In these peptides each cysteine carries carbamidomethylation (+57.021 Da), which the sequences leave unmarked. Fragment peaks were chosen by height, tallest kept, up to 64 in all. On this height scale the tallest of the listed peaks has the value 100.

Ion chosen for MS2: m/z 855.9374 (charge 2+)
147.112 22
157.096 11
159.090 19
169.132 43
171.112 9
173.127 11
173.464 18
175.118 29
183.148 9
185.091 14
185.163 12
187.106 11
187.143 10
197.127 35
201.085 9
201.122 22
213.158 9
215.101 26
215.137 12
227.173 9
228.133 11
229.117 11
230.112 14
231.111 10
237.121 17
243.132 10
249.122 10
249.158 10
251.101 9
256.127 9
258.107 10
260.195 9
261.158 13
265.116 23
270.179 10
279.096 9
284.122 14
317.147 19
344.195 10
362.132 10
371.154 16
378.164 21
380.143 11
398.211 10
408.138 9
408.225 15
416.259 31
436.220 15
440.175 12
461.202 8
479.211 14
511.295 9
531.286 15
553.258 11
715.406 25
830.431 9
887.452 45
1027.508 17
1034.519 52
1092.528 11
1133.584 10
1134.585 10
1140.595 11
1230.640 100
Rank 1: SPADSILGCWIINHK
Match confidence: 99%
Mods: only the fixed ones
Chemical formula: C76H119N21O22S
Calculated mass: 1709.8559 Da
Bond coverage: 8 of 14
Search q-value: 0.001
Neutral mass: 1709.860 Da
Annotated peaks: 147.11 = y(1) | 157.10 = a(2) | 159.09 = imm. W | 185.09 = b(2) | 228.13 = a(3) | 256.13 = b(3) | 371.15 = b(4) | 398.21 = y(3) | 440.18 = b(5)-18 | 511.30 = y(4) | 553.26 = b(6)-18 | 1027.51 = y(8) | 1140.60 = y(9)

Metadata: Fecal and culture pellets lysed in SDS/DTT with sonication, TCA/acetone precipitation, urea resolubilisation, iodoacetamide alkylation, FASP trypsin digestion, desalting; spike-in mixes analysed by nanoLC-MS/MS (XSelect CSH C18) on Orbitrap Fusion in DDA mode. Sample conditions: organism: mouse gut microbiome with Escherichia coli spike-in; material: feces peptides spiked with E. coli peptides; treatment: 13C-labeled E. coli peptide spike-in; dose: 50 atom% 13C. Digestion enzyme: trypsin. Setup: Orbitrap Fusion, HCD.